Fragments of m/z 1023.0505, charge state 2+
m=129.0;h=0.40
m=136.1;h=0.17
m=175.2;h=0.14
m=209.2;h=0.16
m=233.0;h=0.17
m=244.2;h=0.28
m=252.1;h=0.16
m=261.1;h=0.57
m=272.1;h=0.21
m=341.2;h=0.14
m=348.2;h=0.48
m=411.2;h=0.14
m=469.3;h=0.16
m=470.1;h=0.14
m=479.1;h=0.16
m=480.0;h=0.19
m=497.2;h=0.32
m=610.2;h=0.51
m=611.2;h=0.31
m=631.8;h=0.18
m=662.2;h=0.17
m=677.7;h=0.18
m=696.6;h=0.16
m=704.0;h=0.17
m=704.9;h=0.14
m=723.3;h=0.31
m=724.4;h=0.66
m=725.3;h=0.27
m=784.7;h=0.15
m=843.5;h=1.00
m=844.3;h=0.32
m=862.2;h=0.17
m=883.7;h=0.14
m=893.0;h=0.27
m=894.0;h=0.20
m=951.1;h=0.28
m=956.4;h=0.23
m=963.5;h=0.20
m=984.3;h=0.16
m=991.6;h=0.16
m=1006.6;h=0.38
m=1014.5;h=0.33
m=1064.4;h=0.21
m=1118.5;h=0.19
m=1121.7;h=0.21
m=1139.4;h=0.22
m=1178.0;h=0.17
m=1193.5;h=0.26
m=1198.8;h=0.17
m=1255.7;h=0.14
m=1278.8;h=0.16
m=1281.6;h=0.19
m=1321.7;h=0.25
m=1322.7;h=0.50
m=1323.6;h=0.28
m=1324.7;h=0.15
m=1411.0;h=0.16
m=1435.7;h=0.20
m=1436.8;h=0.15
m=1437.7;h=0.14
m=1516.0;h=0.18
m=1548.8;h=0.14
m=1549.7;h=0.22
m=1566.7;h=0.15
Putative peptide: FLVHNIKELEVLMMSNK [0.99]
Modifications: none; Theoretical neutral mass: 2044.0849 Da; Mass error: +0.7 ppm; Intensity explained: 52%; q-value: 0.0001; Order taken from the database: F1-V3, N5-I6, L9-V11, S15-K17
What each peak is: {"129.0": "y1-H2O", "233.0": "a2", "244.2": "y2-NH3 or b2-NH3", "261.1": "y2 or b2", "348.2": "y3", "469.3": "a4", "479.1": "y4 or b4-H2O", "497.2": "b4", "610.2": "y5", "723.3": "y6", "724.4": "b6", "725.3": "b6 iso1", "843.5": "y14++", "893.0": "y15++ or b15++", "963.5": "b8-H2O", "1064.4": "y9", "1193.5": "y10", "1321.7": "y11", "1322.7": "b11", "1323.6": "b11 iso1", "1435.7": "b12", "1436.8": "b12 iso1", "1548.8": "y13", "1549.7": "b13-NH3", "1566.7": "b13"}

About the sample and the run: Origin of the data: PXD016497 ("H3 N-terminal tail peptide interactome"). The sample was obtained from Xenopus laevis. Sample conditions: material: egg extract; extract: biotinylated H3.3 N-terminal tail peptide pull-down, streptavidin beads. Enzymatic digestion was performed using trypsin. MS2 spectra: HCD, acquired on Orbitrap Fusion. Fragment tolerance: 0.5 m/z.